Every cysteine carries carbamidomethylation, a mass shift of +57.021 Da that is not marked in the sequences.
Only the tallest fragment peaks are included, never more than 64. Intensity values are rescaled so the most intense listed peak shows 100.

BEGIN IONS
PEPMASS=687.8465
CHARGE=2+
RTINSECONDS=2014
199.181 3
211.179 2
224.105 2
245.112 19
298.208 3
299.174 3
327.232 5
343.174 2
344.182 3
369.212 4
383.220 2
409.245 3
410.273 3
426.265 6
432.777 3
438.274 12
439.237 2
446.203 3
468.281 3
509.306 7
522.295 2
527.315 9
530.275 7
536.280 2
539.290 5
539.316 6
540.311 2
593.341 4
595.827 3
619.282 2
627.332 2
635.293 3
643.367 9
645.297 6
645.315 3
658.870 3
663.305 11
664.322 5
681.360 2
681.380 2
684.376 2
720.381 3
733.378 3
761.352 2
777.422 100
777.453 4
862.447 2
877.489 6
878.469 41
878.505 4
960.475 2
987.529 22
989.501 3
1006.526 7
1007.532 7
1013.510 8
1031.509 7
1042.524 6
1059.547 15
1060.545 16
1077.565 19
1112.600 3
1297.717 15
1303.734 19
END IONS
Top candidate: ATFGASGAPVTAVPE
Estimated probability: 0.75
Competing matches: another sequence or form, probability 0.25
Fragment assignments: 245.112 y2+, 663.305 b8+, 1031.509 b12+, 645.297 b8-H2O+, 344.182 y3+, 960.475 b11+

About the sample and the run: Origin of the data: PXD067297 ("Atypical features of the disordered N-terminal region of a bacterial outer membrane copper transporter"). The sample was obtained from Caulobacter vibrioides NA1000. The sample: strain: NA1000; medium: PYE. Digestion was done with trypsin. Source instrument: timsTOF Pro.